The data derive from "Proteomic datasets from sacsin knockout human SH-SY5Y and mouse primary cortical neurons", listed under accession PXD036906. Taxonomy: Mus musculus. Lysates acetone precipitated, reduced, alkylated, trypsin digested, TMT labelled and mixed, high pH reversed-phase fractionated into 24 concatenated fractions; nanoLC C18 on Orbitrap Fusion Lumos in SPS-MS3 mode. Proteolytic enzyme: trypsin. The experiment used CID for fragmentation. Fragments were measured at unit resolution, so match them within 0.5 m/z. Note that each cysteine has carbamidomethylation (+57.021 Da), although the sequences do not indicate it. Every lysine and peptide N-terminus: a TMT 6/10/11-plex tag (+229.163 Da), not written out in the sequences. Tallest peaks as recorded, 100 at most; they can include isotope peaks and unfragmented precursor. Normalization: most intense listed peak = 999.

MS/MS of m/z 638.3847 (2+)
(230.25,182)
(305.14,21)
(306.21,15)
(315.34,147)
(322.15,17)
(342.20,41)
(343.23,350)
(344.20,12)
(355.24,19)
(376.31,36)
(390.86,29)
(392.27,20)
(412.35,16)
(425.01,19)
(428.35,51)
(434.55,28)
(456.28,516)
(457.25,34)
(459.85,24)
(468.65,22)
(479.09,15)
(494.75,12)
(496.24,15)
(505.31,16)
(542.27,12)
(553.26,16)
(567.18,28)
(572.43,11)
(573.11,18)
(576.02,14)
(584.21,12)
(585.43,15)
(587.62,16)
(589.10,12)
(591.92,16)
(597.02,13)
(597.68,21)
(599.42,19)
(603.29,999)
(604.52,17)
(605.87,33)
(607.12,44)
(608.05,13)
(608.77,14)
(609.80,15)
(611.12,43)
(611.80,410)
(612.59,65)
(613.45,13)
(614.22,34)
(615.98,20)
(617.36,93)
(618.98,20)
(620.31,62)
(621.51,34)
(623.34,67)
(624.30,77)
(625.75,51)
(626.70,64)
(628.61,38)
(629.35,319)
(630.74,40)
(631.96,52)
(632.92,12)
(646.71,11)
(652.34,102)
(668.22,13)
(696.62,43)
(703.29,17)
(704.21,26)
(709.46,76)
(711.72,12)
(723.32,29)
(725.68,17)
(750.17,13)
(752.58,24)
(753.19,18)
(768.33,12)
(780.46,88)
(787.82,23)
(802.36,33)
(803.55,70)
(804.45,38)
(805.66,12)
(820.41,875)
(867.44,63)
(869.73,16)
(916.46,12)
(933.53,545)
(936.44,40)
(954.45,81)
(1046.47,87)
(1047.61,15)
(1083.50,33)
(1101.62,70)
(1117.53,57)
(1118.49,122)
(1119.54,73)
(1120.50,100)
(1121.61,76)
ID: ILPVGASSFR, very high
PTMs: only the fixed ones | Theoretical neutral mass: 1274.7550 Da | Matched intensity: 47% | Bonds covered: 9 of 9 | Specificity: one end was not made by the enzyme
Peaks accounted for: 567.18: y5 | 624.30: y6 | 723.32: y7 | 820.41: y8 | 933.53: y9 | 343.23: b1 | 456.28: b2 | 652.34: b4 | 709.46: b5 | 780.46: b6 | 867.44: b7 | 954.45: b8 | 1101.62: b9 | 305.14: y2-NH3 | 802.36: y8-H2O | 315.34: a1 | 428.35: a2 | 629.35: precursor-H2O^2+ | 457.25: b2 iso1